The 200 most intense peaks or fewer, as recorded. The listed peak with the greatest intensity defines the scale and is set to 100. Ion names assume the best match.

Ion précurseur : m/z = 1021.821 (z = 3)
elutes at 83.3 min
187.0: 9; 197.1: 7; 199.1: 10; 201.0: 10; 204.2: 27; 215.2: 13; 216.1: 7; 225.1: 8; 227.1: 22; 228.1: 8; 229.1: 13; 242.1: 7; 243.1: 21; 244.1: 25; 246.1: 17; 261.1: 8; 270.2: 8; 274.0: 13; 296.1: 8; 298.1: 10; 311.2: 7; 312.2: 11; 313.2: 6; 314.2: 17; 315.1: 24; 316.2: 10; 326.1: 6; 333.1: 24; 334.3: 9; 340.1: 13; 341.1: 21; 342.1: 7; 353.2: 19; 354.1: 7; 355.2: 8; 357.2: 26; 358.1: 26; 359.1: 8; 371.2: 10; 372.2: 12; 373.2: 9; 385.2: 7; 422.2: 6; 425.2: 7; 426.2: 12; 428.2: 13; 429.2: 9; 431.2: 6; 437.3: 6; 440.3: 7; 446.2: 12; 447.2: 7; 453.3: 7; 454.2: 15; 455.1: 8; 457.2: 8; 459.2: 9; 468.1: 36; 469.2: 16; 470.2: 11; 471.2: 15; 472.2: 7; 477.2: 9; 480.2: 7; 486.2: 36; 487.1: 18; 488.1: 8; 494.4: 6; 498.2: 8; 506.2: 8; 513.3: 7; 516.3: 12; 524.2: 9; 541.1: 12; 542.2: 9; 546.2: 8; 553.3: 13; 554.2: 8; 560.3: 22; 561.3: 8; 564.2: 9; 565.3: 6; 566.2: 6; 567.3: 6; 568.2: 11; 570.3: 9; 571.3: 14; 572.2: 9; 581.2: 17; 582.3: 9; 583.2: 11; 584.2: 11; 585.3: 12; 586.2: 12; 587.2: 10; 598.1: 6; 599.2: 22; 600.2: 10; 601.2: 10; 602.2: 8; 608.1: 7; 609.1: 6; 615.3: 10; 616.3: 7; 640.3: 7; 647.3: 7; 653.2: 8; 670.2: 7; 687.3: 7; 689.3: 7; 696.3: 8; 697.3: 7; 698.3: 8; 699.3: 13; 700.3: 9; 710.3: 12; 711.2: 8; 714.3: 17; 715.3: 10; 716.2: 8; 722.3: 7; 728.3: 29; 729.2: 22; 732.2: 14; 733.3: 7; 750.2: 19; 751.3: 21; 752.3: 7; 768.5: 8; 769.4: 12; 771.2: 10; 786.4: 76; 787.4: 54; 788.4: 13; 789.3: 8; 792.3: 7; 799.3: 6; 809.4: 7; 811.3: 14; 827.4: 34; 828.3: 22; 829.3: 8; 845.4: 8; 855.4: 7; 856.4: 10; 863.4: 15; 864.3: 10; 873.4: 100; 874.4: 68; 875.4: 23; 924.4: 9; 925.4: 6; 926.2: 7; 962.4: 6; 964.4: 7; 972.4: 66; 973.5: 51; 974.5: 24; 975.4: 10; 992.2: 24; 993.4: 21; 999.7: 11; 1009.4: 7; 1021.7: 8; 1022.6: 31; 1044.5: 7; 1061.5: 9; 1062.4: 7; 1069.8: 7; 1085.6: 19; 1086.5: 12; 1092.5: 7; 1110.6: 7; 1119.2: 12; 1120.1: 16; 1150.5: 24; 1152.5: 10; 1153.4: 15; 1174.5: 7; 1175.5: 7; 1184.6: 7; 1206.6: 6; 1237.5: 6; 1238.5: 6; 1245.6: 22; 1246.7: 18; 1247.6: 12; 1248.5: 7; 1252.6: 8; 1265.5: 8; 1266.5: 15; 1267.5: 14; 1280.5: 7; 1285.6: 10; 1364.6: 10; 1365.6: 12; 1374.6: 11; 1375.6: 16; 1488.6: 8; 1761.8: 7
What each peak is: y(2) (204.2) | y(3) (333.1) | y(4) (446.2) | y(5) (560.3) | y(6) (689.3) | y(7) (786.4) | y(8) (873.4) | y(9) (972.4) | y(10) (1085.6) | y(11) (1245.6) | y(12) (1374.6) | y(17)++ (962.4) | y(20)++ (1119.2) | b(2) (243.1) | b(3) (371.2) | b(4) (486.2) | b(5) (599.2) | b(6) (728.3) | b(7) (827.4) | b(8) (924.4) | b(15)++ (845.4) | b(22)++ (1252.6) | y(3)-H2O (315.1) | y(4)-H2O (428.2) | y(8)-H2O (855.4) | b(2)-H2O (225.1) | b(3)-H2O (353.2) | b(4)-H2O (468.1) | b(5)-H2O (581.2) | b(6)-H2O (710.3) | b(11)-H2O (1285.6) | y(5) isotope (561.3) | b(5) isotope (600.2) | b(7) isotope (828.3) | y(8) isotope (874.4) | b(8) isotope (925.4) | y(9) isotope (973.5) | y(10) isotope (1086.5) | y(11) isotope (1246.7)
Shortlist: {"ELQDIEVPESYSGELEC(cam)IVSPENIEGK": 0.99}
Modifications: carbamidomethylation on C17 | Monoisotopic mass: 3062.4278 Da | Intensity explained: 35% | Bonds covered: 19 of 26 | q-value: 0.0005 | Protein match: Titin (TTN, Q8WZ42) | Species: Homo sapiens | Observed mass: 3062.441 Da | Order not fixed by the main ion series: E1-L2, E9-S10, Y11-L15, G26-K27

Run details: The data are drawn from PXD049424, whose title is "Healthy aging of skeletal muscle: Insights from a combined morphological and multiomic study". Organism(s): Homo sapiens. The sample: material: skeletal muscle biopsy; clinical group: healthy (no neuromuscular disorder); extract: whole tissue protein lysate, tryptic digest. The enzyme used for digestion was trypsin. Acquired on Orbitrap Fusion Lumos with HCD. Expect fragment mass errors of up to 0.5 m/z.